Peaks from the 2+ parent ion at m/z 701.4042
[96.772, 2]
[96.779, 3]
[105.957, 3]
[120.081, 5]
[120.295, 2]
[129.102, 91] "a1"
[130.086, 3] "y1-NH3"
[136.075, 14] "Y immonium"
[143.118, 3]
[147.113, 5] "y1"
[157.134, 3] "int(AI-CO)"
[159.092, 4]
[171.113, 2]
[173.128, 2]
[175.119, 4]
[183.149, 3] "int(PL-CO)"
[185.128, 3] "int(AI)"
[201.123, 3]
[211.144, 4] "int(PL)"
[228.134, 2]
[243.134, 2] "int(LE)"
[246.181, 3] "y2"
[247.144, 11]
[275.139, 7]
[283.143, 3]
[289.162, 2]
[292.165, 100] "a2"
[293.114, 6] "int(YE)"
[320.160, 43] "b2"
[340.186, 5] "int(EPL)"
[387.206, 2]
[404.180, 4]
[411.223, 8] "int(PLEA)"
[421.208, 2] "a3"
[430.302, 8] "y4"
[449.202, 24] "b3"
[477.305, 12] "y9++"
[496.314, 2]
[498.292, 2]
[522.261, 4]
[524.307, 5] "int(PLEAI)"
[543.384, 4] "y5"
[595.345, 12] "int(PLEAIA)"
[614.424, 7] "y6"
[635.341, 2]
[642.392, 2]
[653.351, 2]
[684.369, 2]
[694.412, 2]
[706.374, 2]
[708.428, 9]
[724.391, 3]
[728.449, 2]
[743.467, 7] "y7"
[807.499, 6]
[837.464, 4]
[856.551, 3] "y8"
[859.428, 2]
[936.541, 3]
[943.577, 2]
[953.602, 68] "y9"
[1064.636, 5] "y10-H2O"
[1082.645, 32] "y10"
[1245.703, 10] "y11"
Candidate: [Carbamidomethyl]-VYEPLEAIALVK
How sure: 0.85
PTMs: carbamidomethylation on the N-terminus
Chemical formula: C66H108N14O19
Calculated monoisotopic mass: 1400.7915 Da
Error: +1.7 ppm
Intensity explained: 81%
Bonds covered: 10 of 11
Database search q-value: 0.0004
Residues whose order the peaks leave open: A9-L10

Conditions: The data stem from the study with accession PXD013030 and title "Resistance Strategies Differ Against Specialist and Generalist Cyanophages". The digest was prepared with trypsin. How were the spectra acquired? On Q Exactive, using HCD.